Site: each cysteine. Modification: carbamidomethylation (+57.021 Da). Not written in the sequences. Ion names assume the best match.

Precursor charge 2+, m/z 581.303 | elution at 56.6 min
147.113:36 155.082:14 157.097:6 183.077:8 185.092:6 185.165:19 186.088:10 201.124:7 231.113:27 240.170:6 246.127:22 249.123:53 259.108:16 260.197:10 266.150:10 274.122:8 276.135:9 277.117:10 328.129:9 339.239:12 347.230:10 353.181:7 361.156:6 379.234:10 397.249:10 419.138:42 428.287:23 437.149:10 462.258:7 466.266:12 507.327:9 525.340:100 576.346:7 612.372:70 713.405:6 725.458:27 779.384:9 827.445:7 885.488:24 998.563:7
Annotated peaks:
147.113 → y1
260.197 → y2
428.287 → y4
525.340 → y5
612.372 → y6
725.458 → y7
885.488 → y8
277.117 → b2
437.149 → b3
259.108 → b2-H2O
419.138 → b3-H2O
249.123 → a2
157.097 → internal-SP-CO
185.092 → internal-SP
201.124 → internal-LS
246.127 → internal-CL-CO
266.150 → internal-PPA
274.122 → internal-CL
353.181 → internal-SPPA
361.156 → internal-CLS
379.234 → internal-PPAL
Top hit: EFCLSPPALK
P(correct): 0.99
Intensity explained: 72%
Protein: Complement component C7 (C7, D3YXF5)
Neutral mass: 1160.591 Da

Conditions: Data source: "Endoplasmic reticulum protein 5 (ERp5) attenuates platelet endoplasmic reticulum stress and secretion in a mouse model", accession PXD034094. Sample: Mus musculus. Washed mouse platelets stimulated with thrombin (0.5 U/ml, 5 min); releasate and pellet lysed in SDC, reduced, alkylated, trypsin-digested, StageTip cleanup; nanoLC C18 50 cm, 70 min gradient, Orbitrap DDA top-20 HCD. Sample details: genotype: wild type; material: platelet releasate; treatment: thrombin 0.5 U/ml; time: 5 min; sex: male. Peptides were generated by digestion with trypsin. Fragmentation by HCD; spectra measured on Q Exactive HF.